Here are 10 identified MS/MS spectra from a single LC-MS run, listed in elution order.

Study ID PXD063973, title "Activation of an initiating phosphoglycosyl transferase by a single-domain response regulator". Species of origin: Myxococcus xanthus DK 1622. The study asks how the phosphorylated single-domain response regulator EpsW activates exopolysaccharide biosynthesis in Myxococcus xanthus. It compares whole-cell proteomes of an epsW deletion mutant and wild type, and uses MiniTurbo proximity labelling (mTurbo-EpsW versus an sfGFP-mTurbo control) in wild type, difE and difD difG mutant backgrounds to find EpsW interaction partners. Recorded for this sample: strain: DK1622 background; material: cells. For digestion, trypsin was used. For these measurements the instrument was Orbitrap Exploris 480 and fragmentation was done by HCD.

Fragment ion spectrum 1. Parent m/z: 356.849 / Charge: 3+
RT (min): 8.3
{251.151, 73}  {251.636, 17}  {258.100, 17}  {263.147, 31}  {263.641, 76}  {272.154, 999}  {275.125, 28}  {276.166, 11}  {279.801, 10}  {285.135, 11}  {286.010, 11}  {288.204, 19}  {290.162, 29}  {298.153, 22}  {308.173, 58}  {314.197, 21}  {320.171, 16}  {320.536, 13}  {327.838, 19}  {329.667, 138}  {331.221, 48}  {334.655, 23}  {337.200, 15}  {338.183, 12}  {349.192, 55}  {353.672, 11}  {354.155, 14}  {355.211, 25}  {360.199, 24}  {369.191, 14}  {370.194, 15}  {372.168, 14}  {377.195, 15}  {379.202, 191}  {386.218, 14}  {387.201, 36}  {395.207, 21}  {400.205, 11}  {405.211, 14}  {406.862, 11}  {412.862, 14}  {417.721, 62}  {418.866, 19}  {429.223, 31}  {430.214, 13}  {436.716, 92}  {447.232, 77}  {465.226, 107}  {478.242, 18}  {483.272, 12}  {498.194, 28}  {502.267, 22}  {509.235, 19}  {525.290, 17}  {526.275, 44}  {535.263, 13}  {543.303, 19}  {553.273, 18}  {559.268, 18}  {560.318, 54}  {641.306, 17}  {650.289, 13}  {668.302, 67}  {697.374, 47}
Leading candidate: SFHHLSANR 90%
Peaks accounted for:
{251.151, 73} [?]  {251.636, 17} [?]  {258.100, 17} [?]  {263.147, 31} [?]  {263.641, 76} [?]  {272.154, 999} [?]  {275.125, 28} [?]  {276.166, 11} [?]  {279.801, 10} [?]  {285.135, 11} [?]  {286.010, 11} [?]  {288.204, 19} [?]  {290.162, 29} [?]  {298.153, 22} [?]  {308.173, 58} [?]  {314.197, 21} [?]  {320.171, 16} [?]  {320.536, 13} [?]  {327.838, 19} [y8 3+]  {329.667, 138} [?]  {331.221, 48} [?]  {334.655, 23} [?]  {337.200, 15} [?]  {338.183, 12} [?]  {349.192, 55} [y6 2+]  {353.672, 11} [?]  {354.155, 14} [b3-H2O]  {355.211, 25} [?]  {360.199, 24} [y3]  {369.191, 14} [?]  {370.194, 15} [?]  {372.168, 14} [b3]  {377.195, 15} [?]  {379.202, 191} [?]  {386.218, 14} [?]  {387.201, 36} [?]  {395.207, 21} [?]  {400.205, 11} [?]  {405.211, 14} [?]  {406.862, 11} [?]  {412.862, 14} [?]  {417.721, 62} [y7 2+]  {418.866, 19} [?]  {429.223, 31} [y4-H2O]  {430.214, 13} [?]  {436.716, 92} [?]  {447.232, 77} [y4]  {465.226, 107} [?]  {478.242, 18} [?]  {483.272, 12} [?]  {498.194, 28} [?]  {502.267, 22} [?]  {509.235, 19} [?]  {525.290, 17} [?]  {526.275, 44} [?]  {535.263, 13} [?]  {543.303, 19} [?]  {553.273, 18} [?]  {559.268, 18} [?]  {560.318, 54} [y5]  {641.306, 17} [?]  {650.289, 13} [?]  {668.302, 67} [?]  {697.374, 47} [y6]
Likely also present: GLHSTGDVDPDRR/4 at m/z 356.93, with 308.173 -> b3; 331.221 -> y2; 395.207 -> b4; 543.303 -> y4; 553.273 -> b6; 668.302 -> b7

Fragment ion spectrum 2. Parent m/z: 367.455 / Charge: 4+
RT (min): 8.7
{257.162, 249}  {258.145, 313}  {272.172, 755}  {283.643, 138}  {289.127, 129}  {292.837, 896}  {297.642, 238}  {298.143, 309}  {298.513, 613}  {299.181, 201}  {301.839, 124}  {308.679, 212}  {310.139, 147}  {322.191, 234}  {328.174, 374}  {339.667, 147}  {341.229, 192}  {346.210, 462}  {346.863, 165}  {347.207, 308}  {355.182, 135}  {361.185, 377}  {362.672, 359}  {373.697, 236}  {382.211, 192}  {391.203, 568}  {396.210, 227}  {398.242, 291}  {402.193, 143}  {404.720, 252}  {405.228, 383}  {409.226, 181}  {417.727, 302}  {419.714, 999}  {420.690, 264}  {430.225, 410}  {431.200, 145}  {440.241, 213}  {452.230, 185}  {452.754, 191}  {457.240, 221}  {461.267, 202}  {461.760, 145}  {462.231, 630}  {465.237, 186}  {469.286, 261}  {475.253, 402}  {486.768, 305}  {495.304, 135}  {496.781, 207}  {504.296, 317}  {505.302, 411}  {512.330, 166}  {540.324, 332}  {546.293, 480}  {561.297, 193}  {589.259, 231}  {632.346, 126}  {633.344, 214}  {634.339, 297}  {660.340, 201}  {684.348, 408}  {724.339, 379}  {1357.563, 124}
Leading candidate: KGEHKDLLAEAQK 90%
Peaks accounted for:
{257.162, 249} [y2-H2O]  {258.145, 313} [y2-NH3]  {272.172, 755} [?]  {283.643, 138} [?]  {289.127, 129} [?]  {292.837, 896} [?]  {297.642, 238} [?]  {298.143, 309} [b3-NH3]  {298.513, 613} [?]  {299.181, 201} [?]  {301.839, 124} [?]  {308.679, 212} [?]  {310.139, 147} [?]  {322.191, 234} [?]  {328.174, 374} [?]  {339.667, 147} [b6-NH3 2+]  {341.229, 192} [?]  {346.210, 462} [y3]  {346.863, 165} [?]  {347.207, 308} [?]  {355.182, 135} [?]  {361.185, 377} [?]  {362.672, 359} [?]  {373.697, 236} [?]  {382.211, 192} [?]  {391.203, 568} [?]  {396.210, 227} [b7-NH3 2+]  {398.242, 291} [?]  {402.193, 143} [?]  {404.720, 252} [b7 2+]  {405.228, 383} [?]  {409.226, 181} [?]  {417.727, 302} [?]  {419.714, 999} [?]  {420.690, 264} [?]  {430.225, 410} [?]  {431.200, 145} [?]  {440.241, 213} [?]  {452.230, 185} [b4]  {452.754, 191} [b8-NH3 2+]  {457.240, 221} [y4-H2O]  {461.267, 202} [b8 2+]  {461.760, 145} [?]  {462.231, 630} [?]  {465.237, 186} [?]  {469.286, 261} [?]  {475.253, 402} [y4]  {486.768, 305} [?]  {495.304, 135} [?]  {496.781, 207} [b9 2+]  {504.296, 317} [?]  {505.302, 411} [?]  {512.330, 166} [?]  {540.324, 332} [?]  {546.293, 480} [y5]  {561.297, 193} [b10 2+]  {589.259, 231} [?]  {632.346, 126} [y11-H2O 2+]  {633.344, 214} [?]  {634.339, 297} [?]  {660.340, 201} [?]  {684.348, 408} [?]  {724.339, 379} [?]  {1357.563, 124} [?]
Likely also present: RGNHEVMVR/3 at m/z 366.53, with 328.174 -> b3; 405.228 -> y3; 465.237 -> b4; 504.296 -> y4; 633.344 -> y5

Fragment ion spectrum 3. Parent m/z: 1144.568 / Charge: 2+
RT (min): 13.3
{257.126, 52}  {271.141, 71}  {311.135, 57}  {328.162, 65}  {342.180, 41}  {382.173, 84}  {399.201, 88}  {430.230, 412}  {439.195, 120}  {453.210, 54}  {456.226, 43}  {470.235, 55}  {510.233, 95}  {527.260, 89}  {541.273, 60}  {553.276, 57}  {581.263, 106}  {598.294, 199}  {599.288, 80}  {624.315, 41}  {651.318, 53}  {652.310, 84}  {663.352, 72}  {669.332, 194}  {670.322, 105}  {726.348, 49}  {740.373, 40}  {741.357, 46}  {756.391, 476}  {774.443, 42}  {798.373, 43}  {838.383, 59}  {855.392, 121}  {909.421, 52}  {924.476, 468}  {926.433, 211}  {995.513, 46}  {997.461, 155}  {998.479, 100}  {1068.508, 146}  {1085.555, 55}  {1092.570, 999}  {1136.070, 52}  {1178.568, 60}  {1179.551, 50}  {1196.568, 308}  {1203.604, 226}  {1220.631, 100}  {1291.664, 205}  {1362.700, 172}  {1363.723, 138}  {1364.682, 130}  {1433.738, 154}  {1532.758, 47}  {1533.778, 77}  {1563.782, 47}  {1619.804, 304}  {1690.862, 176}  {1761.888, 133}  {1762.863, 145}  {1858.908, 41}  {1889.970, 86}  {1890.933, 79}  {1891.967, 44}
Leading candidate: AAQQGAAAGEAAAQPAPAPTQPDAK 99%
Peaks accounted for:
{257.126, 52} [internal QQ]  {271.141, 71} [b3]  {311.135, 57} [?]  {328.162, 65} [internal AQQ]  {342.180, 41} [internal AAAQ]  {382.173, 84} [b4-NH3]  {399.201, 88} [b4]  {430.230, 412} [y4]  {439.195, 120} [b5-NH3]  {453.210, 54} [?]  {456.226, 43} [b5]  {470.235, 55} [?]  {510.233, 95} [b6-NH3]  {527.260, 89} [b6]  {541.273, 60} [?]  {553.276, 57} [?]  {581.263, 106} [b7-NH3]  {598.294, 199} [b7]  {599.288, 80} [?]  {624.315, 41} [?]  {651.318, 53} [b8-H2O]  {652.310, 84} [b8-NH3]  {663.352, 72} [?]  {669.332, 194} [b8]  {670.322, 105} [?]  {726.348, 49} [b9]  {740.373, 40} [?]  {741.357, 46} [?]  {756.391, 476} [y7]  {774.443, 42} [?]  {798.373, 43} [?]  {838.383, 59} [b10-NH3]  {855.392, 121} [b10]  {909.421, 52} [b11-NH3]  {924.476, 468} [y9]  {926.433, 211} [b11]  {995.513, 46} [y10]  {997.461, 155} [b12]  {998.479, 100} [?]  {1068.508, 146} [b13]  {1085.555, 55} [?]  {1092.570, 999} [y11]  {1136.070, 52} [prec-NH3 2+]  {1178.568, 60} [b14-H2O]  {1179.551, 50} [b14-NH3]  {1196.568, 308} [b14]  {1203.604, 226} [y12-NH3]  {1220.631, 100} [y12]  {1291.664, 205} [y13]  {1362.700, 172} [y14]  {1363.723, 138} [?]  {1364.682, 130} [?]  {1433.738, 154} [y15]  {1532.758, 47} [b18]  {1533.778, 77} [?]  {1563.782, 47} [?]  {1619.804, 304} [y17]  {1690.862, 176} [y18]  {1761.888, 133} [y19]  {1762.863, 145} [?]  {1858.908, 41} [b21]  {1889.970, 86} [?]  {1890.933, 79} [?]  {1891.967, 44} [?]

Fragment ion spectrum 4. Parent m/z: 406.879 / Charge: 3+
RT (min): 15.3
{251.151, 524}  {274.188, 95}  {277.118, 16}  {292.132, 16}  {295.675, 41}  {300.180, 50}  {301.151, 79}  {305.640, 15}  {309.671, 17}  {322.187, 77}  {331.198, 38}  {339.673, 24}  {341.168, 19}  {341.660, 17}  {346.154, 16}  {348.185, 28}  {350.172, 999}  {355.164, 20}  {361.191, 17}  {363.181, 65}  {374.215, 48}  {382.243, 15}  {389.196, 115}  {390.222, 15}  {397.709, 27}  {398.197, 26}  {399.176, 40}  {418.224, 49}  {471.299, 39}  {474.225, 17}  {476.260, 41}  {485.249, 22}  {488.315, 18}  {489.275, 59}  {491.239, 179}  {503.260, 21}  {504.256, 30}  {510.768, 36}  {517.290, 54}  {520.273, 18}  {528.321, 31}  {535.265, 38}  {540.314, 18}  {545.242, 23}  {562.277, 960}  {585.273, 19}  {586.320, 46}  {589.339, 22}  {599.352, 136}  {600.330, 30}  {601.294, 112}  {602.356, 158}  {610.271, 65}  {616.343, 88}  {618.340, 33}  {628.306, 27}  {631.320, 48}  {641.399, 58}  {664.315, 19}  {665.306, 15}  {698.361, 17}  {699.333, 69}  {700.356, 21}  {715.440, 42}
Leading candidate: GRGFVTPDDVR 90%
Peaks accounted for:
{251.151, 524} [?]  {274.188, 95} [y2]  {277.118, 16} [?]  {292.132, 16} [?]  {295.675, 41} [?]  {300.180, 50} [?]  {301.151, 79} [y5 2+]  {305.640, 15} [?]  {309.671, 17} [b6 2+]  {322.187, 77} [?]  {331.198, 38} [?]  {339.673, 24} [?]  {341.168, 19} [?]  {341.660, 17} [?]  {346.154, 16} [?]  {348.185, 28} [?]  {350.172, 999} [?]  {355.164, 20} [?]  {361.191, 17} [?]  {363.181, 65} [?]  {374.215, 48} [?]  {382.243, 15} [?]  {389.196, 115} [?]  {390.222, 15} [?]  {397.709, 27} [?]  {398.197, 26} [?]  {399.176, 40} [?]  {418.224, 49} [b4]  {471.299, 39} [?]  {474.225, 17} [?]  {476.260, 41} [?]  {485.249, 22} [?]  {488.315, 18} [?]  {489.275, 59} [?]  {491.239, 179} [?]  {503.260, 21} [y9 2+]  {504.256, 30} [?]  {510.768, 36} [?]  {517.290, 54} [b5]  {520.273, 18} [?]  {528.321, 31} [?]  {535.265, 38} [?]  {540.314, 18} [?]  {545.242, 23} [?]  {562.277, 960} [?]  {585.273, 19} [?]  {586.320, 46} [?]  {589.339, 22} [?]  {599.352, 136} [?]  {600.330, 30} [b6-H2O]  {601.294, 112} [y5]  {602.356, 158} [?]  {610.271, 65} [?]  {616.343, 88} [?]  {618.340, 33} [b6]  {628.306, 27} [?]  {631.320, 48} [?]  {641.399, 58} [?]  {664.315, 19} [?]  {665.306, 15} [?]  {698.361, 17} [b7-NH3]  {699.333, 69} [?]  {700.356, 21} [?]  {715.440, 42} [?]

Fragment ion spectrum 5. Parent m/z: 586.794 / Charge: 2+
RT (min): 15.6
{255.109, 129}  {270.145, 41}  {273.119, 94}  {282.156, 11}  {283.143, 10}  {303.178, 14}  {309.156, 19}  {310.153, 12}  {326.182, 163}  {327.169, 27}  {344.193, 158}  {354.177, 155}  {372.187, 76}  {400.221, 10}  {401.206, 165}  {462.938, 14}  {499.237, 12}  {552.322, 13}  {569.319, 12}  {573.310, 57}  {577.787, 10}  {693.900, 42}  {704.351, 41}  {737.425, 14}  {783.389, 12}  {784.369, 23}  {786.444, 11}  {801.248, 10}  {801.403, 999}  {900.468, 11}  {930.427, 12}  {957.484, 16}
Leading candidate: GGTGVPMGNVGAR 99%
Peaks accounted for:
{255.109, 129} [b4-H2O]  {270.145, 41} [?]  {273.119, 94} [b4]  {282.156, 11} [?]  {283.143, 10} [?]  {303.178, 14} [y3]  {309.156, 19} [?]  {310.153, 12} [?]  {326.182, 163} [?]  {327.169, 27} [?]  {344.193, 158} [a5]  {354.177, 155} [b5-H2O]  {372.187, 76} [b5]  {400.221, 10} [?]  {401.206, 165} [y8 2+]  {462.938, 14} [?]  {499.237, 12} [internal PMGNV]  {552.322, 13} [?]  {569.319, 12} [?]  {573.310, 57} [y6]  {577.787, 10} [prec-H2O 2+]  {693.900, 42} [?]  {704.351, 41} [y7]  {737.425, 14} [?]  {783.389, 12} [?]  {784.369, 23} [y8-NH3]  {786.444, 11} [?]  {801.248, 10} [?]  {801.403, 999} [y8]  {900.468, 11} [y9]  {930.427, 12} [?]  {957.484, 16} [?]

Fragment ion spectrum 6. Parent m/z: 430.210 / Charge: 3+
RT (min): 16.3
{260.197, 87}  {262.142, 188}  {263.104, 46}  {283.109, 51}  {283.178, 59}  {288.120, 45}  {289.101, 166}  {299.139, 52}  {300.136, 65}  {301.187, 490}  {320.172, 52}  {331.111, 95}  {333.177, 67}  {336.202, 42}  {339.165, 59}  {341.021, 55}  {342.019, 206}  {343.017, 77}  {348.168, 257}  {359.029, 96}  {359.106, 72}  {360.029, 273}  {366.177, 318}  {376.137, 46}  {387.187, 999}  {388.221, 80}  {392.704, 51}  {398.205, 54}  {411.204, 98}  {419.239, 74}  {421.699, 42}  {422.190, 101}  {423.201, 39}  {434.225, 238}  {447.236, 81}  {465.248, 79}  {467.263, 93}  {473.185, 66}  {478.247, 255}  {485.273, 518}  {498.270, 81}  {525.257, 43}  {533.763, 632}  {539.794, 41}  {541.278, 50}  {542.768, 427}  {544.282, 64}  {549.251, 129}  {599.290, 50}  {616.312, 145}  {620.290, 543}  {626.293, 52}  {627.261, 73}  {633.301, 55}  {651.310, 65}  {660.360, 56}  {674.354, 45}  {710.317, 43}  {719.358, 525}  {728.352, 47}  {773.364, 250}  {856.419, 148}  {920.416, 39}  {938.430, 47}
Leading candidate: GFEVHVADTADK 99%
Peaks accounted for:
{260.197, 87} [?]  {262.142, 188} [y2]  {263.104, 46} [?]  {283.109, 51} [?]  {283.178, 59} [?]  {288.120, 45} [internal ADT]  {289.101, 166} [?]  {299.139, 52} [?]  {300.136, 65} [?]  {301.187, 490} [?]  {320.172, 52} [?]  {331.111, 95} [?]  {333.177, 67} [y3]  {336.202, 42} [internal VHV]  {339.165, 59} [?]  {341.021, 55} [?]  {342.019, 206} [?]  {343.017, 77} [?]  {348.168, 257} [internal EVH-H2O]  {359.029, 96} [?]  {359.106, 72} [?]  {360.029, 273} [?]  {366.177, 318} [internal EVH]  {376.137, 46} [?]  {387.187, 999} [internal VADT]  {388.221, 80} [?]  {392.704, 51} [?]  {398.205, 54} [?]  {411.204, 98} [y11 3+]  {419.239, 74} [?]  {421.699, 42} [?]  {422.190, 101} [?]  {423.201, 39} [internal HVAD]  {434.225, 238} [y4]  {447.236, 81} [?]  {465.248, 79} [internal EVHV]  {467.263, 93} [?]  {473.185, 66} [?]  {478.247, 255} [y9 2+]  {485.273, 518} [?]  {498.270, 81} [?]  {525.257, 43} [?]  {533.763, 632} [y10-H2O 2+]  {539.794, 41} [?]  {541.278, 50} [?]  {542.768, 427} [y10 2+]  {544.282, 64} [?]  {549.251, 129} [y5]  {599.290, 50} [?]  {616.312, 145} [?]  {620.290, 543} [y6]  {626.293, 52} [?]  {627.261, 73} [?]  {633.301, 55} [?]  {651.310, 65} [?]  {660.360, 56} [?]  {674.354, 45} [?]  {710.317, 43} [?]  {719.358, 525} [y7]  {728.352, 47} [?]  {773.364, 250} [?]  {856.419, 148} [y8]  {920.416, 39} [?]  {938.430, 47} [b9-H2O]

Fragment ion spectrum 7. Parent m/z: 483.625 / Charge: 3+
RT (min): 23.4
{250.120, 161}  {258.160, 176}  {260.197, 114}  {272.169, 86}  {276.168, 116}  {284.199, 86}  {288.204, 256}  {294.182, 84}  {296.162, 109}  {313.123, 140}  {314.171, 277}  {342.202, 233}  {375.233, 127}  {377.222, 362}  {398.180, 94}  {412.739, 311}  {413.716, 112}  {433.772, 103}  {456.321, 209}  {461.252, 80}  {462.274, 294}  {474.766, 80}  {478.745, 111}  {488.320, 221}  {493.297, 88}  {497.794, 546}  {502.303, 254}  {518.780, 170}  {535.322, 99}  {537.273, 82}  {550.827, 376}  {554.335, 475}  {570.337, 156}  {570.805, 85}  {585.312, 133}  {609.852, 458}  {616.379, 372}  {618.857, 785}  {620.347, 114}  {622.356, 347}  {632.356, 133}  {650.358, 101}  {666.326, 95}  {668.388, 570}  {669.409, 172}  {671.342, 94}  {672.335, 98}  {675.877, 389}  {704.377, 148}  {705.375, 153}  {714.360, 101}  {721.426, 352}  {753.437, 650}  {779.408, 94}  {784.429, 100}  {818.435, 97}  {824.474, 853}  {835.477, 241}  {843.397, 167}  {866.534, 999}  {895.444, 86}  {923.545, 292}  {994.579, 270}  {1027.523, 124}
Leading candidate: IVELAVAHQIVTR 99%
Peaks accounted for:
{250.120, 161} [?]  {258.160, 176} [?]  {260.197, 114} [?]  {272.169, 86} [?]  {276.168, 116} [y2]  {284.199, 86} [internal LAV]  {288.204, 256} [?]  {294.182, 84} [?]  {296.162, 109} [internal ELA-H2O]  {313.123, 140} [?]  {314.171, 277} [internal ELA]  {342.202, 233} [b3]  {375.233, 127} [y3]  {377.222, 362} [y6 2+]  {398.180, 94} [?]  {412.739, 311} [y7 2+]  {413.716, 112} [?]  {433.772, 103} [?]  {456.321, 209} [?]  {461.252, 80} [?]  {462.274, 294} [y8 2+]  {474.766, 80} [?]  {478.745, 111} [?]  {488.320, 221} [y4]  {493.297, 88} [?]  {497.794, 546} [y9 2+]  {502.303, 254} [?]  {518.780, 170} [?]  {535.322, 99} [?]  {537.273, 82} [?]  {550.827, 376} [?]  {554.335, 475} [y10 2+]  {570.337, 156} [?]  {570.805, 85} [?]  {585.312, 133} [?]  {609.852, 458} [y11-H2O 2+]  {616.379, 372} [y5]  {618.857, 785} [y11 2+]  {620.347, 114} [?]  {622.356, 347} [?]  {632.356, 133} [?]  {650.358, 101} [?]  {666.326, 95} [?]  {668.388, 570} [y12 2+]  {669.409, 172} [?]  {671.342, 94} [?]  {672.335, 98} [?]  {675.877, 389} [?]  {704.377, 148} [?]  {705.375, 153} [?]  {714.360, 101} [?]  {721.426, 352} [?]  {753.437, 650} [y6]  {779.408, 94} [?]  {784.429, 100} [?]  {818.435, 97} [?]  {824.474, 853} [y7]  {835.477, 241} [?]  {843.397, 167} [?]  {866.534, 999} [?]  {895.444, 86} [?]  {923.545, 292} [y8]  {994.579, 270} [y9]  {1027.523, 124} [?]

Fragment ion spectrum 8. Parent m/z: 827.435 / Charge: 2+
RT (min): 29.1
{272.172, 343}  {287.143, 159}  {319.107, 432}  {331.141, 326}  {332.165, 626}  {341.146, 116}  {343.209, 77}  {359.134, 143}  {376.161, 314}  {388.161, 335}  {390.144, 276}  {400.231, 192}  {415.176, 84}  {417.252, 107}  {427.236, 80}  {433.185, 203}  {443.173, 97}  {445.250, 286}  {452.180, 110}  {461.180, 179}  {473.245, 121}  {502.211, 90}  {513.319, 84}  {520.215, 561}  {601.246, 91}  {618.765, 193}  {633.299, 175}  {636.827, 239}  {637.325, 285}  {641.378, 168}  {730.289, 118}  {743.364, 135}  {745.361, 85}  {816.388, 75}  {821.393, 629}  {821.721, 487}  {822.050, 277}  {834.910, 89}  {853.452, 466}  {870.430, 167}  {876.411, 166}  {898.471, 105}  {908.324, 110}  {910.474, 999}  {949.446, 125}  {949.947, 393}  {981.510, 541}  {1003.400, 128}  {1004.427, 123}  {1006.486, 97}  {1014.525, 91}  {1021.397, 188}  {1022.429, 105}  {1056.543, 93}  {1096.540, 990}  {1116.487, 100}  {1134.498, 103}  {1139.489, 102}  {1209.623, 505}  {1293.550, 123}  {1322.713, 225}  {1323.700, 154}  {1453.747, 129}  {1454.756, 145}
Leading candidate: TVMLLDAGPDQLGAPR 99%
Peaks accounted for:
{272.172, 343} [y2]  {287.143, 159} [?]  {319.107, 432} [?]  {331.141, 326} [?]  {332.165, 626} [b3]  {341.146, 116} [internal PDQ]  {343.209, 77} [y3]  {359.134, 143} [?]  {376.161, 314} [?]  {388.161, 335} [?]  {390.144, 276} [?]  {400.231, 192} [y4]  {415.176, 84} [?]  {417.252, 107} [a4]  {427.236, 80} [?]  {433.185, 203} [?]  {443.173, 97} [?]  {445.250, 286} [b4]  {452.180, 110} [?]  {461.180, 179} [?]  {473.245, 121} [internal MLLD]  {502.211, 90} [?]  {513.319, 84} [y5]  {520.215, 561} [?]  {601.246, 91} [?]  {618.765, 193} [?]  {633.299, 175} [?]  {636.827, 239} [?]  {637.325, 285} [?]  {641.378, 168} [y6]  {730.289, 118} [?]  {743.364, 135} [?]  {745.361, 85} [?]  {816.388, 75} [?]  {821.393, 629} [?]  {821.721, 487} [?]  {822.050, 277} [?]  {834.910, 89} [?]  {853.452, 466} [y8]  {870.430, 167} [?]  {876.411, 166} [?]  {898.471, 105} [b9]  {908.324, 110} [?]  {910.474, 999} [y9]  {949.446, 125} [?]  {949.947, 393} [?]  {981.510, 541} [y10]  {1003.400, 128} [?]  {1004.427, 123} [?]  {1006.486, 97} [?]  {1014.525, 91} [?]  {1021.397, 188} [?]  {1022.429, 105} [?]  {1056.543, 93} [?]  {1096.540, 990} [y11]  {1116.487, 100} [?]  {1134.498, 103} [?]  {1139.489, 102} [?]  {1209.623, 505} [y12]  {1293.550, 123} [?]  {1322.713, 225} [y13]  {1323.700, 154} [?]  {1453.747, 129} [y14]  {1454.756, 145} [y14 isotope]

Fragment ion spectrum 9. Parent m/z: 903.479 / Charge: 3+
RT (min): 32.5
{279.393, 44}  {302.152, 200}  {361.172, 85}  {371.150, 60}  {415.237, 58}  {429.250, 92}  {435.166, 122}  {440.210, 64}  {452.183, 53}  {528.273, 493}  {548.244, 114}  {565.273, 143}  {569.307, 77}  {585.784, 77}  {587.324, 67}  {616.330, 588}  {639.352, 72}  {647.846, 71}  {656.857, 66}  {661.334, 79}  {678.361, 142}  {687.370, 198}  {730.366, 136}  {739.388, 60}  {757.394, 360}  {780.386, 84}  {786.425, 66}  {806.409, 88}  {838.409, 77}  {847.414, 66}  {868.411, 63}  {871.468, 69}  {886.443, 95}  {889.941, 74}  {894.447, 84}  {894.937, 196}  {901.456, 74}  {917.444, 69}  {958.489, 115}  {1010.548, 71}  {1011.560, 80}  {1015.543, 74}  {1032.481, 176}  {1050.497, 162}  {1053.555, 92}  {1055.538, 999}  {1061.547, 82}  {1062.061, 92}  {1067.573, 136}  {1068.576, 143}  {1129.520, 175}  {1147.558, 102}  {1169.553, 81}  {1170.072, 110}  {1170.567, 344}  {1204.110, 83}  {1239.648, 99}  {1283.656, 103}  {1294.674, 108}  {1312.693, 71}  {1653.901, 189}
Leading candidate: GMLLTAGPGGKELSLLDPGDVAPGSEVK 90%
Peaks accounted for:
{279.393, 44} [?]  {302.152, 200} [b3]  {361.172, 85} [?]  {371.150, 60} [?]  {415.237, 58} [b4]  {429.250, 92} [?]  {435.166, 122} [?]  {440.210, 64} [?]  {452.183, 53} [?]  {528.273, 493} [y11 2+]  {548.244, 114} [?]  {565.273, 143} [?]  {569.307, 77} [b6-H2O]  {585.784, 77} [y12 2+]  {587.324, 67} [b6]  {616.330, 588} [y6]  {639.352, 72} [?]  {647.846, 71} [b14-H2O 2+]  {656.857, 66} [b14 2+]  {661.334, 79} [?]  {678.361, 142} [?]  {687.370, 198} [y7]  {730.366, 136} [?]  {739.388, 60} [?]  {757.394, 360} [?]  {780.386, 84} [?]  {786.425, 66} [y8]  {806.409, 88} [?]  {838.409, 77} [?]  {847.414, 66} [?]  {868.411, 63} [?]  {871.468, 69} [?]  {886.443, 95} [?]  {889.941, 74} [?]  {894.447, 84} [?]  {894.937, 196} [?]  {901.456, 74} [y9]  {917.444, 69} [?]  {958.489, 115} [y10]  {1010.548, 71} [?]  {1011.560, 80} [?]  {1015.543, 74} [?]  {1032.481, 176} [?]  {1050.497, 162} [?]  {1053.555, 92} [?]  {1055.538, 999} [y11]  {1061.547, 82} [y22 2+]  {1062.061, 92} [?]  {1067.573, 136} [?]  {1068.576, 143} [?]  {1129.520, 175} [?]  {1147.558, 102} [?]  {1169.553, 81} [?]  {1170.072, 110} [?]  {1170.567, 344} [y12]  {1204.110, 83} [?]  {1239.648, 99} [?]  {1283.656, 103} [y13]  {1294.674, 108} [b14-H2O]  {1312.693, 71} [b14]  {1653.901, 189} [b17]

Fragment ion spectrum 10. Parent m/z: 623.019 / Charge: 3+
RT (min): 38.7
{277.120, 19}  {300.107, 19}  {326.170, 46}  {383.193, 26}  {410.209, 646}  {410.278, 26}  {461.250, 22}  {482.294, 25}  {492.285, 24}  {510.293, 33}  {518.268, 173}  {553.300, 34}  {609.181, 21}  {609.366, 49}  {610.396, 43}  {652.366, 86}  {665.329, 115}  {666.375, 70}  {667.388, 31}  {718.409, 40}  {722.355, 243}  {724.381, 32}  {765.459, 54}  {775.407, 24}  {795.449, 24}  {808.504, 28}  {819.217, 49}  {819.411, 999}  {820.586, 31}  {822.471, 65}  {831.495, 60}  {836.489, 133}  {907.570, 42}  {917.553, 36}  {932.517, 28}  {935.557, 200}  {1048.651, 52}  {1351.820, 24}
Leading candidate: LGLPEVGLGVIPGFGGTQR 99%
Peaks accounted for:
{277.120, 19} [?]  {300.107, 19} [?]  {326.170, 46} [internal PEV]  {383.193, 26} [internal PEVG]  {410.209, 646} [y8 2+]  {410.278, 26} [?]  {461.250, 22} [y4]  {482.294, 25} [?]  {492.285, 24} [b5-H2O]  {510.293, 33} [b5]  {518.268, 173} [y5]  {553.300, 34} [internal PEVGLG]  {609.181, 21} [?]  {609.366, 49} [b6]  {610.396, 43} [?]  {652.366, 86} [?]  {665.329, 115} [y6]  {666.375, 70} [b7]  {667.388, 31} [?]  {718.409, 40} [?]  {722.355, 243} [y7]  {724.381, 32} [?]  {765.459, 54} [?]  {775.407, 24} [?]  {795.449, 24} [?]  {808.504, 28} [?]  {819.217, 49} [?]  {819.411, 999} [y8]  {820.586, 31} [?]  {822.471, 65} [?]  {831.495, 60} [?]  {836.489, 133} [b9]  {907.570, 42} [?]  {917.553, 36} [b10-H2O]  {932.517, 28} [?]  {935.557, 200} [b10]  {1048.651, 52} [b11]  {1351.820, 24} [?]